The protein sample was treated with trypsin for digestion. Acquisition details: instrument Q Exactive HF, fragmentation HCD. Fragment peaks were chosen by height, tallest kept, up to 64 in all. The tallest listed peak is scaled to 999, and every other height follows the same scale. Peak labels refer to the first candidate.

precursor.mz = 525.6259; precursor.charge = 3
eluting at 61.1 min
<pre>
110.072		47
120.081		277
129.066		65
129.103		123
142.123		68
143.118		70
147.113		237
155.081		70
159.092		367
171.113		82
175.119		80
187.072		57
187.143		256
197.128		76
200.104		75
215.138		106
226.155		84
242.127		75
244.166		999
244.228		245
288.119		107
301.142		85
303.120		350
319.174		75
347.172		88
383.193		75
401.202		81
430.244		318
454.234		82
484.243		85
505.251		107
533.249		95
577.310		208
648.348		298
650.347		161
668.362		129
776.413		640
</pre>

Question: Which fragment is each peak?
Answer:
147.113 y(1) +K
244.166 y(2) +P
430.244 y(3) +W
577.310 y(4) +F
648.348 y(5) +A
776.413 y(7) +GA
215.138 b(2) +LT
401.202 b(4) +EG
129.103 y(1)-H2O
226.155 y(2)-H2O
197.128 b(2)-H2O
383.193 b(4)-H2O
668.362 b(7)-H2O
187.143 a(2)
129.066 internal-GA
143.118 internal-GI-CO
171.113 internal-GI
187.072 internal-EG
200.104 internal-GAA
288.119 internal-TEG
347.172 internal-GAAF
120.081 imm F
159.092 imm W

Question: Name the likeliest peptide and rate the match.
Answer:
1) LTEGIATLGAAFWPK | firm